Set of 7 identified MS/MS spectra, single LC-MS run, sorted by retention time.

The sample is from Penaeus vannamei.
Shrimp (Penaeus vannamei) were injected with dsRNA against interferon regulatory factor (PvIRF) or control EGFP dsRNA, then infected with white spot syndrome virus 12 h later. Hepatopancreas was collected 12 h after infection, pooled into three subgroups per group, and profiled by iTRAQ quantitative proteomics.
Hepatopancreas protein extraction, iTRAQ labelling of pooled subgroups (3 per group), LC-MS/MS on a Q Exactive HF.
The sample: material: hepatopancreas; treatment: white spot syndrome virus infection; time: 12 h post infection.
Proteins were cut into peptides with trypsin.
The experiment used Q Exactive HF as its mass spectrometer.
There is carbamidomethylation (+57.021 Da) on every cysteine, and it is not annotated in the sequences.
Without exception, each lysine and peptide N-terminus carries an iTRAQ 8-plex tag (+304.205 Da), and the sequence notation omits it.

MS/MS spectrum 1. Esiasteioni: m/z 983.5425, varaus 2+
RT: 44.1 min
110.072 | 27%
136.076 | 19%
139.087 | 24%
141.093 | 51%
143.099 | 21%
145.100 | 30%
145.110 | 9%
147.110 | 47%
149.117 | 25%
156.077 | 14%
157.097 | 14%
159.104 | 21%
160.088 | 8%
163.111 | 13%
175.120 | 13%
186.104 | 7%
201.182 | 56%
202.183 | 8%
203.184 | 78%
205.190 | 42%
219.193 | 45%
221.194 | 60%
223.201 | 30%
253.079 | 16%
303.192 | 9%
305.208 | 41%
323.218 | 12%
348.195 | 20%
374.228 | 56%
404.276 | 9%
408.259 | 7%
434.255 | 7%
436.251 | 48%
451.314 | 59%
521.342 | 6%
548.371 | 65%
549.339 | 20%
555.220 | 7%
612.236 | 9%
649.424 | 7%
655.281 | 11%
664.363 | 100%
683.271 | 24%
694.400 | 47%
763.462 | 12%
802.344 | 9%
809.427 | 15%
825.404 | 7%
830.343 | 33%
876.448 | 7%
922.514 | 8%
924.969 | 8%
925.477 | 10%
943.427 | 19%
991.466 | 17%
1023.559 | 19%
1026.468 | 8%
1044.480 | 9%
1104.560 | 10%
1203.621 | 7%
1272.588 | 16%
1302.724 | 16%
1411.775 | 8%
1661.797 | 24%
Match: MLDPDDLVNTPK - 99%
Mods: only the fixed ones; Source protein: Putative alpha-actinin, sarcomeric isoform X2 (C7M84_004825, A0A423TJG5); Precursor neutral mass: 1965.070 Da; Order not shown by the fragments: P4-D5
Peaks accounted for:
110.072 | 27% = none
136.076 | 19% = none
139.087 | 24% = none
141.093 | 51% = none
143.099 | 21% = none
145.100 | 30% = none
145.110 | 9% = none
147.110 | 47% = none
149.117 | 25% = none
156.077 | 14% = none
157.097 | 14% = none
159.104 | 21% = none
160.088 | 8% = none
163.111 | 13% = none
175.120 | 13% = none
186.104 | 7% = none
201.182 | 56% = none
202.183 | 8% = none
203.184 | 78% = none
205.190 | 42% = none
219.193 | 45% = none
221.194 | 60% = none
223.201 | 30% = none
253.079 | 16% = none
303.192 | 9% = none
305.208 | 41% = none
323.218 | 12% = none
348.195 | 20% = none
374.228 | 56% = none
404.276 | 9% = none
408.259 | 7% = a_1
434.255 | 7% = none
436.251 | 48% = b_1
451.314 | 59% = y_1
521.342 | 6% = a_2
548.371 | 65% = y_2
549.339 | 20% = b_2
555.220 | 7% = none
612.236 | 9% = none
649.424 | 7% = y_3
655.281 | 11% = none
664.363 | 100% = b_3
683.271 | 24% = none
694.400 | 47% = none
763.462 | 12% = y_4
802.344 | 9% = none
809.427 | 15% = none
825.404 | 7% = none
830.343 | 33% = none
876.448 | 7% = b_5
922.514 | 8% = none
924.969 | 8% = none
925.477 | 10% = none
943.427 | 19% = none
991.466 | 17% = b_6
1023.559 | 19% = none
1026.468 | 8% = none
1044.480 | 9% = none
1104.560 | 10% = b_7
1203.621 | 7% = b_8
1272.588 | 16% = none
1302.724 | 16% = y_9
1411.775 | 8% = none
1661.797 | 24% = none

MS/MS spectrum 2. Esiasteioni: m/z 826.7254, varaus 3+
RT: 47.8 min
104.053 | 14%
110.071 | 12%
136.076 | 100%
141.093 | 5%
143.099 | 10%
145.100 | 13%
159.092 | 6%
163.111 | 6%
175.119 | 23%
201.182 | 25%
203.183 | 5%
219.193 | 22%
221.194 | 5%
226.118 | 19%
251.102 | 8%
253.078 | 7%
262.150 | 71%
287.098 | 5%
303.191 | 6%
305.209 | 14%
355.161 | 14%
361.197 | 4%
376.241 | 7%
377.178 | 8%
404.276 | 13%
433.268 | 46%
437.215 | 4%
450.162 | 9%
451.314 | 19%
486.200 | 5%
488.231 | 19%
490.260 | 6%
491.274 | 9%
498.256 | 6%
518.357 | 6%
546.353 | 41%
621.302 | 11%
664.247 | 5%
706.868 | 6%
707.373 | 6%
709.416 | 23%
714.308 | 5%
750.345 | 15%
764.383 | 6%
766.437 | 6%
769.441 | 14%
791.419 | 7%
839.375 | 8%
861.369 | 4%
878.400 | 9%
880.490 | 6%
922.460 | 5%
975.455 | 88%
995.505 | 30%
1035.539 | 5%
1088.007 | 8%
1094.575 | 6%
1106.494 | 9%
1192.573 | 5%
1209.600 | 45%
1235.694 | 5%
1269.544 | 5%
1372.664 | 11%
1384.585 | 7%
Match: QIYGNDVDYMPQEMLDSR - 99%
Mods: only the fixed ones; Source protein: Uncharacterized protein (C7M84_022289, A0A3R7MS62); Precursor neutral mass: 2477.154 Da; Order not shown by the fragments: N5-D6
Peaks accounted for:
104.053 | 14% = Imm-M
110.071 | 12% = none
136.076 | 100% = Imm-Y
141.093 | 5% = none
143.099 | 10% = none
145.100 | 13% = none
159.092 | 6% = none
163.111 | 6% = none
175.119 | 23% = y_1
201.182 | 25% = none
203.183 | 5% = none
219.193 | 22% = none
221.194 | 5% = none
226.118 | 19% = internal PQ
251.102 | 8% = none
253.078 | 7% = none
262.150 | 71% = y_2
287.098 | 5% = internal GND
303.191 | 6% = none
305.209 | 14% = none
355.161 | 14% = internal PQE
361.197 | 4% = none
376.241 | 7% = none
377.178 | 8% = y_3
404.276 | 13% = none
433.268 | 46% = b_1
437.215 | 4% = none
450.162 | 9% = internal YGND
451.314 | 19% = none
486.200 | 5% = internal MPQE
488.231 | 19% = y_8 2+
490.260 | 6% = y_4
491.274 | 9% = none
498.256 | 6% = none
518.357 | 6% = a_2
546.353 | 41% = b_2
621.302 | 11% = y_5
664.247 | 5% = none
706.868 | 6% = none
707.373 | 6% = none
709.416 | 23% = b_3
714.308 | 5% = internal PQEMLD
750.345 | 15% = y_6
764.383 | 6% = none
766.437 | 6% = b_4
769.441 | 14% = none
791.419 | 7% = none
839.375 | 8% = none
861.369 | 4% = y_7-NH3
878.400 | 9% = y_7
880.490 | 6% = none
922.460 | 5% = none
975.455 | 88% = y_8
995.505 | 30% = b_6
1035.539 | 5% = none
1088.007 | 8% = none
1094.575 | 6% = b_7
1106.494 | 9% = y_9
1192.573 | 5% = b_8-NH3
1209.600 | 45% = b_8
1235.694 | 5% = none
1269.544 | 5% = y_10
1372.664 | 11% = b_9
1384.585 | 7% = y_11

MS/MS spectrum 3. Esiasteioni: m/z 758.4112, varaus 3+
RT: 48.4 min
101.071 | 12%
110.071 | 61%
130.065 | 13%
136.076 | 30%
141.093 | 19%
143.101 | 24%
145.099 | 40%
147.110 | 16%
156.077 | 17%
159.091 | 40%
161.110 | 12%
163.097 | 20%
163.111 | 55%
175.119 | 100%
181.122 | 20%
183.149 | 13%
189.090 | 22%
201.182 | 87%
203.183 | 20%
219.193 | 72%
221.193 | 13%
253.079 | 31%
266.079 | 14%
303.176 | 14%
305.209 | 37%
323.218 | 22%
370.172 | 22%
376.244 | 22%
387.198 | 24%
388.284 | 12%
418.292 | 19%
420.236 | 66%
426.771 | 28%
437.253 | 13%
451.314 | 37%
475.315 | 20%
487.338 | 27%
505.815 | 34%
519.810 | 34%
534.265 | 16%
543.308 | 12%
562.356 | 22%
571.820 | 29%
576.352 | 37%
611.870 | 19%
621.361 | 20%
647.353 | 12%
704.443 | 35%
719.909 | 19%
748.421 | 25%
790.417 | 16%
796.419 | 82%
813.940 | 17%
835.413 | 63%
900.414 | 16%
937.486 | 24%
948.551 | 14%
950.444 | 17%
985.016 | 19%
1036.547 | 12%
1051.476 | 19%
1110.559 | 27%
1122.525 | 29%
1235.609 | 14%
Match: DKWLATDGMLFPDR - 99%
Mods: only the fixed ones; Source protein: type I protein arginine methyltransferase (C7M84_000925, A0A423TV72); Precursor neutral mass: 2272.212 Da; Order not shown by the fragments: P12-D13
Peaks accounted for:
101.071 | 12% = none
110.071 | 61% = none
130.065 | 13% = none
136.076 | 30% = none
141.093 | 19% = none
143.101 | 24% = none
145.099 | 40% = none
147.110 | 16% = none
156.077 | 17% = none
159.091 | 40% = Imm-W
161.110 | 12% = none
163.097 | 20% = none
163.111 | 55% = none
175.119 | 100% = y_1
181.122 | 20% = none
183.149 | 13% = none
189.090 | 22% = none
201.182 | 87% = none
203.183 | 20% = none
219.193 | 72% = none
221.193 | 13% = none
253.079 | 31% = none
266.079 | 14% = none
303.176 | 14% = none
305.209 | 37% = none
323.218 | 22% = none
370.172 | 22% = y_3-NH3
376.244 | 22% = none
387.198 | 24% = y_3
388.284 | 12% = none
418.292 | 19% = none
420.236 | 66% = b_1
426.771 | 28% = b_2 2+
437.253 | 13% = none
451.314 | 37% = none
475.315 | 20% = none
487.338 | 27% = none
505.815 | 34% = none
519.810 | 34% = b_3 2+
534.265 | 16% = y_4
543.308 | 12% = none
562.356 | 22% = none
571.820 | 29% = none
576.352 | 37% = b_4 2+
611.870 | 19% = b_5 2+
621.361 | 20% = none
647.353 | 12% = y_5
704.443 | 35% = none
719.909 | 19% = b_7 2+
748.421 | 25% = b_8 2+
790.417 | 16% = none
796.419 | 82% = none
813.940 | 17% = b_9 2+
835.413 | 63% = y_7
900.414 | 16% = none
937.486 | 24% = none
948.551 | 14% = none
950.444 | 17% = y_8
985.016 | 19% = none
1036.547 | 12% = none
1051.476 | 19% = y_9
1110.559 | 27% = none
1122.525 | 29% = y_10
1235.609 | 14% = y_11

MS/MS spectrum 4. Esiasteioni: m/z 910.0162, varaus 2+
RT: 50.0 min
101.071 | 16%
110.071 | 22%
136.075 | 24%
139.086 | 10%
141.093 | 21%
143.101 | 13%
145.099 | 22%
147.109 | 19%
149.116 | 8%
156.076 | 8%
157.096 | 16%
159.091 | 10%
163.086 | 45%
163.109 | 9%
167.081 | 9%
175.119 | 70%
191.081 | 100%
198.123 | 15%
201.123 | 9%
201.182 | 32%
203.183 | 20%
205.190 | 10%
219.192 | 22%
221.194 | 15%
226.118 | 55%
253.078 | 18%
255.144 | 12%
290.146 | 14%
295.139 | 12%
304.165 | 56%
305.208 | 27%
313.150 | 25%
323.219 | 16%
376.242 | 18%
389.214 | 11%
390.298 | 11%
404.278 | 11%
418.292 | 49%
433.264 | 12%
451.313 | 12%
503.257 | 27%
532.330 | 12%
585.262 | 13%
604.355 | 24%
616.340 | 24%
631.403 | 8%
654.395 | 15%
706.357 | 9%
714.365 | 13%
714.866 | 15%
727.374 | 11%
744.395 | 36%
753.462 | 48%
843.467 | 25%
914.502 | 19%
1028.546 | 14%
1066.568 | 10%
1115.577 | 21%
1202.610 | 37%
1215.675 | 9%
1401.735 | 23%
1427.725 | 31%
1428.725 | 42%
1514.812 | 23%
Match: IGEYAIDVPLTAPR - 90%
Mods: only the fixed ones; Source protein: Peptidase M60 domain-containing protein (C7M84_018882, A0A423SG64); Precursor neutral mass: 1818.018 Da; Order not shown by the fragments: G2-E3, Y4-D7, P9-P13
Peaks accounted for:
101.071 | 16% = none
110.071 | 22% = none
136.075 | 24% = Imm-Y
139.086 | 10% = none
141.093 | 21% = none
143.101 | 13% = none
145.099 | 22% = none
147.109 | 19% = none
149.116 | 8% = none
156.076 | 8% = none
157.096 | 16% = none
159.091 | 10% = none
163.086 | 45% = none
163.109 | 9% = none
167.081 | 9% = none
175.119 | 70% = y_1
191.081 | 100% = none
198.123 | 15% = none
201.123 | 9% = none
201.182 | 32% = none
203.183 | 20% = none
205.190 | 10% = none
219.192 | 22% = none
221.194 | 15% = none
226.118 | 55% = none
253.078 | 18% = none
255.144 | 12% = y_2-NH3
290.146 | 14% = none
295.139 | 12% = none
304.165 | 56% = none
305.208 | 27% = none
313.150 | 25% = none
323.219 | 16% = none
376.242 | 18% = none
389.214 | 11% = none
390.298 | 11% = a_1
404.278 | 11% = none
418.292 | 49% = b_1
433.264 | 12% = none
451.313 | 12% = none
503.257 | 27% = none
532.330 | 12% = none
585.262 | 13% = none
604.355 | 24% = b_3
616.340 | 24% = none
631.403 | 8% = none
654.395 | 15% = y_6
706.357 | 9% = none
714.365 | 13% = none
714.866 | 15% = none
727.374 | 11% = none
744.395 | 36% = none
753.462 | 48% = y_7
843.467 | 25% = none
914.502 | 19% = none
1028.546 | 14% = none
1066.568 | 10% = b_7
1115.577 | 21% = none
1202.610 | 37% = none
1215.675 | 9% = y_11
1401.735 | 23% = y_13
1427.725 | 31% = none
1428.725 | 42% = none
1514.812 | 23% = none

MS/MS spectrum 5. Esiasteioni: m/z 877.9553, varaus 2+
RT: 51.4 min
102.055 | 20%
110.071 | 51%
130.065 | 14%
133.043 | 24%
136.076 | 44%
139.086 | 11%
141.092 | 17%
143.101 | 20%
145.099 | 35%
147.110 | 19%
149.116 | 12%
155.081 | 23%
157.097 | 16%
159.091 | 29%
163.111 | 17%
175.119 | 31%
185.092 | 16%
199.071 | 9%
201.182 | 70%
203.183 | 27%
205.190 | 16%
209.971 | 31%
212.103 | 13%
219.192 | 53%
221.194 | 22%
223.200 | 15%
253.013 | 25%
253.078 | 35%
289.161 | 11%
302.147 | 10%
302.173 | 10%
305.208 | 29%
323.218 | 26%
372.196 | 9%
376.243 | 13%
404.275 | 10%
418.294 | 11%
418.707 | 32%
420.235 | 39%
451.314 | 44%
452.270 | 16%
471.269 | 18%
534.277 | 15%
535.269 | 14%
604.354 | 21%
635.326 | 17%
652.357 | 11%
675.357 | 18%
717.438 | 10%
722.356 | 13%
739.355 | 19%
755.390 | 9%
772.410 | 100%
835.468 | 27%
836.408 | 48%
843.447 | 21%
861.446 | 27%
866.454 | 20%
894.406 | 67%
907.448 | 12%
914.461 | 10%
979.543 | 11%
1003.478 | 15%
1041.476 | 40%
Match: FAEFDQMMK - 90%
Mods: only the fixed ones; Source protein: Myosin heavy chain 95F (C7M84_004924, A0A3R7N3Q3); Precursor neutral mass: 1753.896 Da; Order not shown by the fragments: F1-E3, F4-D5, Q6-M8
Peaks accounted for:
102.055 | 20% = Imm-E
110.071 | 51% = none
130.065 | 14% = none
133.043 | 24% = none
136.076 | 44% = none
139.086 | 11% = none
141.092 | 17% = none
143.101 | 20% = none
145.099 | 35% = none
147.110 | 19% = none
149.116 | 12% = none
155.081 | 23% = none
157.097 | 16% = none
159.091 | 29% = none
163.111 | 17% = none
175.119 | 31% = none
185.092 | 16% = none
199.071 | 9% = none
201.182 | 70% = none
203.183 | 27% = none
205.190 | 16% = none
209.971 | 31% = none
212.103 | 13% = none
219.192 | 53% = none
221.194 | 22% = none
223.200 | 15% = none
253.013 | 25% = none
253.078 | 35% = none
289.161 | 11% = none
302.147 | 10% = none
302.173 | 10% = none
305.208 | 29% = none
323.218 | 26% = none
372.196 | 9% = none
376.243 | 13% = none
404.275 | 10% = none
418.294 | 11% = none
418.707 | 32% = none
420.235 | 39% = none
451.314 | 44% = y_1
452.270 | 16% = none
471.269 | 18% = none
534.277 | 15% = none
535.269 | 14% = none
604.354 | 21% = none
635.326 | 17% = none
652.357 | 11% = b_3
675.357 | 18% = none
717.438 | 10% = none
722.356 | 13% = none
739.355 | 19% = none
755.390 | 9% = none
772.410 | 100% = none
835.468 | 27% = none
836.408 | 48% = none
843.447 | 21% = none
861.446 | 27% = none
866.454 | 20% = none
894.406 | 67% = none
907.448 | 12% = none
914.461 | 10% = b_5
979.543 | 11% = none
1003.478 | 15% = none
1041.476 | 40% = none

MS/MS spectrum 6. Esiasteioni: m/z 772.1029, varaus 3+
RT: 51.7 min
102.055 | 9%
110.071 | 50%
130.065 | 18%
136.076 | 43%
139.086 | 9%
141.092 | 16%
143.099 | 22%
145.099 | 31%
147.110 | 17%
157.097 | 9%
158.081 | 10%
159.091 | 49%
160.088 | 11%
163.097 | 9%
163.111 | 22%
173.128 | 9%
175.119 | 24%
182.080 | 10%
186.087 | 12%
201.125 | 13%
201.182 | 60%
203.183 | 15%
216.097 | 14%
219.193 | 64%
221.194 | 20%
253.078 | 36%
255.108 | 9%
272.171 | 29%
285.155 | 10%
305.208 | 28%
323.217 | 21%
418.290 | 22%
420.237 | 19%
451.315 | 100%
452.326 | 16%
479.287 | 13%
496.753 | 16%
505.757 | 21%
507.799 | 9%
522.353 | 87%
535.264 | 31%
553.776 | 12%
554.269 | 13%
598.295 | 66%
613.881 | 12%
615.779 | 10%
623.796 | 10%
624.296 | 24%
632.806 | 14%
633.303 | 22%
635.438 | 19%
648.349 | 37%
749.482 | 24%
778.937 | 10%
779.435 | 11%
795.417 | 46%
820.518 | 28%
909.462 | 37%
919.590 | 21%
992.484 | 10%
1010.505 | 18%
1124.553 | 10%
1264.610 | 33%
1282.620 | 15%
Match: DDLFNTNASIVANLAK - 99%
Mods: only the fixed ones; Source protein: Malate dehydrogenase (C7M84_009706, A0A423T5Y1); Precursor neutral mass: 2313.287 Da; Order not shown by the fragments: A8-S9
Peaks accounted for:
102.055 | 9% = none
110.071 | 50% = none
130.065 | 18% = none
136.076 | 43% = none
139.086 | 9% = none
141.092 | 16% = none
143.099 | 22% = none
145.099 | 31% = none
147.110 | 17% = none
157.097 | 9% = none
158.081 | 10% = none
159.091 | 49% = none
160.088 | 11% = none
163.097 | 9% = none
163.111 | 22% = none
173.128 | 9% = none
175.119 | 24% = none
182.080 | 10% = none
186.087 | 12% = none
201.125 | 13% = none
201.182 | 60% = none
203.183 | 15% = none
216.097 | 14% = none
219.193 | 64% = none
221.194 | 20% = none
253.078 | 36% = none
255.108 | 9% = none
272.171 | 29% = none
285.155 | 10% = internal VAN
305.208 | 28% = none
323.217 | 21% = none
418.290 | 22% = none
420.237 | 19% = b_1
451.315 | 100% = y_1
452.326 | 16% = none
479.287 | 13% = none
496.753 | 16% = none
505.757 | 21% = none
507.799 | 9% = none
522.353 | 87% = y_2
535.264 | 31% = b_2
553.776 | 12% = none
554.269 | 13% = none
598.295 | 66% = none
613.881 | 12% = none
615.779 | 10% = none
623.796 | 10% = none
624.296 | 24% = none
632.806 | 14% = none
633.303 | 22% = none
635.438 | 19% = y_3
648.349 | 37% = b_3
749.482 | 24% = y_4
778.937 | 10% = none
779.435 | 11% = none
795.417 | 46% = b_4
820.518 | 28% = y_5
909.462 | 37% = b_5
919.590 | 21% = y_6
992.484 | 10% = none
1010.505 | 18% = b_6
1124.553 | 10% = b_7
1264.610 | 33% = b_9-H2O
1282.620 | 15% = b_9

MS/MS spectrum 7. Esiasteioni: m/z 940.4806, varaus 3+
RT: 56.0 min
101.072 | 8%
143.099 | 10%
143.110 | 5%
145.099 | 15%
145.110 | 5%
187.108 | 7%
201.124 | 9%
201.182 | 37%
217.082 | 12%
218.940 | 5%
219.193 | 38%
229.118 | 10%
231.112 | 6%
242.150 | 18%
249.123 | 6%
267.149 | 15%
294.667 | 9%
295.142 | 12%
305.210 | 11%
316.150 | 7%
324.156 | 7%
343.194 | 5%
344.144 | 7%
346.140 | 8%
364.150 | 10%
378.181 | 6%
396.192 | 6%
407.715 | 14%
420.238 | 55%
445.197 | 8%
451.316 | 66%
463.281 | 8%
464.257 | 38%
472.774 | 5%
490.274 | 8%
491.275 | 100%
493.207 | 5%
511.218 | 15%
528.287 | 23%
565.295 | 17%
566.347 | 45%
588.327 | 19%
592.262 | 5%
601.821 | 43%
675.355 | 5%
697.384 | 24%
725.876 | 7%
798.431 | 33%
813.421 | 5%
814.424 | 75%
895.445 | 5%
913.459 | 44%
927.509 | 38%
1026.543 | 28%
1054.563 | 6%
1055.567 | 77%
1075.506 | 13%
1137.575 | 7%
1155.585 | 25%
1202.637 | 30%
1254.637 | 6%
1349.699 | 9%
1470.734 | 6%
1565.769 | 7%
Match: DAPPELQFFTDVEIDTMDK - 99%
Mods: only the fixed ones; Precursor neutral mass: 2818.420 Da; Order not shown by the fragments: P4-E5, T10-D11
Peaks accounted for:
101.072 | 8% = Imm-Q
143.099 | 10% = none
143.110 | 5% = none
145.099 | 15% = none
145.110 | 5% = none
187.108 | 7% = none
201.124 | 9% = internal VE-CO
201.182 | 37% = none
217.082 | 12% = internal TD
218.940 | 5% = none
219.193 | 38% = none
229.118 | 10% = internal VE
231.112 | 6% = internal FT-H2O
242.150 | 18% = internal LQ
249.123 | 6% = internal FT
267.149 | 15% = internal FF-CO
294.667 | 9% = none
295.142 | 12% = internal FF
305.210 | 11% = whole tag
316.150 | 7% = internal TDV
324.156 | 7% = internal PPE
343.194 | 5% = none
344.144 | 7% = internal DVE
346.140 | 8% = internal FTD-H2O
364.150 | 10% = internal FTD
378.181 | 6% = internal FFT-H2O
396.192 | 6% = internal FFT
407.715 | 14% = none
420.238 | 55% = b_1
445.197 | 8% = none
451.316 | 66% = y_1
463.281 | 8% = a_2
464.257 | 38% = none
472.774 | 5% = none
490.274 | 8% = none
491.275 | 100% = b_2
493.207 | 5% = none
511.218 | 15% = internal FFTD
528.287 | 23% = none
565.295 | 17% = internal PPELQ
566.347 | 45% = y_2
588.327 | 19% = b_3
592.262 | 5% = none
601.821 | 43% = none
675.355 | 5% = none
697.384 | 24% = y_3
725.876 | 7% = none
798.431 | 33% = y_4
813.421 | 5% = none
814.424 | 75% = b_5
895.445 | 5% = y_5-H2O
913.459 | 44% = y_5
927.509 | 38% = b_6
1026.543 | 28% = y_6
1054.563 | 6% = none
1055.567 | 77% = b_7
1075.506 | 13% = none
1137.575 | 7% = y_7-H2O
1155.585 | 25% = y_7
1202.637 | 30% = b_8
1254.637 | 6% = none
1349.699 | 9% = b_9
1470.734 | 6% = y_10
1565.769 | 7% = b_11